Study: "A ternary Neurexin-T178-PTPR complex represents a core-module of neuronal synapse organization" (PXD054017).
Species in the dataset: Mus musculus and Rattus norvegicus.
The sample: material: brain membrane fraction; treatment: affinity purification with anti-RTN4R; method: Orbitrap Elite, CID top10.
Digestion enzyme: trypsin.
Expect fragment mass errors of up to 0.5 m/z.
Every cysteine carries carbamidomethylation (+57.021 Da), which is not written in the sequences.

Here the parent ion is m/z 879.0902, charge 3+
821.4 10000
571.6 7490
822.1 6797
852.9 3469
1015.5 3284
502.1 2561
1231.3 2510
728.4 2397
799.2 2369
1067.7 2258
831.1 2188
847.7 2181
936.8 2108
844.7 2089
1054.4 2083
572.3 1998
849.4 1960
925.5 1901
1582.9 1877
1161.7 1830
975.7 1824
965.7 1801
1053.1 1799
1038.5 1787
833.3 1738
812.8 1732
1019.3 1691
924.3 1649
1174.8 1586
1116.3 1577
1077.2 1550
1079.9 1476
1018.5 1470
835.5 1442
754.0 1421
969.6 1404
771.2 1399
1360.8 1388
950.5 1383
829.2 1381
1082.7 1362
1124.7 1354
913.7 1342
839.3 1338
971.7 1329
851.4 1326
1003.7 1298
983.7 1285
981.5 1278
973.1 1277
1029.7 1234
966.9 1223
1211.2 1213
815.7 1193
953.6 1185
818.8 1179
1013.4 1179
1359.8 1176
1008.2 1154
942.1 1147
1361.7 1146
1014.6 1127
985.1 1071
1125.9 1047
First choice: ALSCQEVTEDEVLDASCLLDVLR (confidence 90%)
PTMs: only the fixed ones; Formula: C109H183N29O42S2; Theoretical neutral mass: 2634.2517 Da; Mass error: -1.1 ppm; Share of listed intensity explained: 20%; Cleavages seen: 8 of 22; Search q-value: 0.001; Precursor neutral mass: 2634.249 Da; Residues whose order the peaks leave open: A1-Q5, E6-E9, D10-L13, D14-A15, S16-C17, D20-V21
Assignments: 728.4 = y6+, 822.1 = b15-H2O++, 831.1 = b15++, 975.7 = y8+, 1018.5 = b9+, 1038.5 = y18++, 1067.7 = b19++, 1161.7 = y10+, 1174.8 = b21++, 1231.3 = b22++